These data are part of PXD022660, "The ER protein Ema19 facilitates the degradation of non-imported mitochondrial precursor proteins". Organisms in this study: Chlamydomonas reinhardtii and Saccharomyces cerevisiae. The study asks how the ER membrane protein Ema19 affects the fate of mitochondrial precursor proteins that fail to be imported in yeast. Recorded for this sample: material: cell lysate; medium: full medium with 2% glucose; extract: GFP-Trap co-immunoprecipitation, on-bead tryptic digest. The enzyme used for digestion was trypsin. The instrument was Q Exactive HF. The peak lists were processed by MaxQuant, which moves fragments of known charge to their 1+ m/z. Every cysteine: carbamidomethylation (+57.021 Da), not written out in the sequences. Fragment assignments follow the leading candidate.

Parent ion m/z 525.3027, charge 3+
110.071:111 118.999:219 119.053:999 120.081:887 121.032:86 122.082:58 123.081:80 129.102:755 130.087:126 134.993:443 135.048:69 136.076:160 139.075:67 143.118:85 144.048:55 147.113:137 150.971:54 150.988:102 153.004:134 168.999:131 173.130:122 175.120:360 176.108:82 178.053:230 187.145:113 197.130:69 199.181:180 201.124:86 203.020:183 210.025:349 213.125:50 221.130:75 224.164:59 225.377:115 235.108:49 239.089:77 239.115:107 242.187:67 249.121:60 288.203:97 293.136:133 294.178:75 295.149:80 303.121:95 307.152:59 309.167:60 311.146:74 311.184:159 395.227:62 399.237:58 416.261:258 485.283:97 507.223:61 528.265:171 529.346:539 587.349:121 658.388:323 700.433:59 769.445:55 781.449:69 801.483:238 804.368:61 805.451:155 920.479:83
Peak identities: 175.12: y1 +R | 288.20: y2 +L | 416.26: y3 +Q | 529.35: y4 +I | 658.39: y5 +E | 805.45: y6 +F | 920.48: y7 +D | 242.19: b2 +IK | 769.45: b7 | 399.24: y3-NH3 | 528.27: PTLTD internal | 120.08: imm(F)
Call: IKPTLTDFEIQLR (confidence 0.99)
Mods: none
Mass error: -0.8 ppm
Protein: Pre-mRNA-splicing factor BUD31 (BUD31, P25337)
Organism: Saccharomyces cerevisiae
Residues whose order the peaks leave open: I1-K2, P3-T6